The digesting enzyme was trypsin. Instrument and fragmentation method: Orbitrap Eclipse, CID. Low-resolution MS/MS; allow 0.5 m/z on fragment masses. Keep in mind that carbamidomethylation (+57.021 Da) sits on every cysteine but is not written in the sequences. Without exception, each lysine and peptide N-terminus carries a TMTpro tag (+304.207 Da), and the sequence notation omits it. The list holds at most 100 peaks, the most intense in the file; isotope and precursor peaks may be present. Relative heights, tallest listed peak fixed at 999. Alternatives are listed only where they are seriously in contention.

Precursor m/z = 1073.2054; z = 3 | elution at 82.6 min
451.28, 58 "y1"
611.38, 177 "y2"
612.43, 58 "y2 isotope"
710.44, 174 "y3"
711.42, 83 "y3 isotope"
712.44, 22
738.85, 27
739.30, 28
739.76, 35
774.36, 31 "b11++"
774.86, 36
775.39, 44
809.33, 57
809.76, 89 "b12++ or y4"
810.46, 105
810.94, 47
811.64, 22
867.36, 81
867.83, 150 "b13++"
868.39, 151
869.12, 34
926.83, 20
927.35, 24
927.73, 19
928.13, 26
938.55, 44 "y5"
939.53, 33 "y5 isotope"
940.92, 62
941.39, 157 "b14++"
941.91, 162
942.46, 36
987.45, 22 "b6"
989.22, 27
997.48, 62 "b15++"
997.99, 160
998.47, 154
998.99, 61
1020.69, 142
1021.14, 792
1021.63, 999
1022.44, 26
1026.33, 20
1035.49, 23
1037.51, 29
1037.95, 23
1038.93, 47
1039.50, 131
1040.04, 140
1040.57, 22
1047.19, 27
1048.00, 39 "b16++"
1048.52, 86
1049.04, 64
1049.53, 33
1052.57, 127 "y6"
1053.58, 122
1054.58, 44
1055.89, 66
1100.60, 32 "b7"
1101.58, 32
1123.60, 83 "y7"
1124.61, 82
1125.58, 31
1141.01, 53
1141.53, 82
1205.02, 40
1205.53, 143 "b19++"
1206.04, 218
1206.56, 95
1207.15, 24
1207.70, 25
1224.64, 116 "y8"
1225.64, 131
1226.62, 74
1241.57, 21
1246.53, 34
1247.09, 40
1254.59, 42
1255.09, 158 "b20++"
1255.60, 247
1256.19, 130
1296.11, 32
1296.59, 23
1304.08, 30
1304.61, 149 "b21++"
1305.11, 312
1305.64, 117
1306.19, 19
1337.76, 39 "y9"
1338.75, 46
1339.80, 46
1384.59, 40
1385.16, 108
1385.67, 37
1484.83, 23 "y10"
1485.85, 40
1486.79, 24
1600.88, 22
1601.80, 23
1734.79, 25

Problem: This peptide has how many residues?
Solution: 23 amino acid residues.

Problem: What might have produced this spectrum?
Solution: VETHSEITCDAADFLTANEVVCK
Estimated confidence: 99%

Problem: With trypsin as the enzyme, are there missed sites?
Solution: None present.

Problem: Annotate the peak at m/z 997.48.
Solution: Identity of m/z 997.48: b15++ - the first 15 residues (VETHSEITCDAADFL), charge 2+.

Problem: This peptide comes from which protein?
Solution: Xaa-Pro dipeptidyl-peptidase C-terminal domain-containing protein (KY5_4726c, A0A291QE41), residues 624 to 646.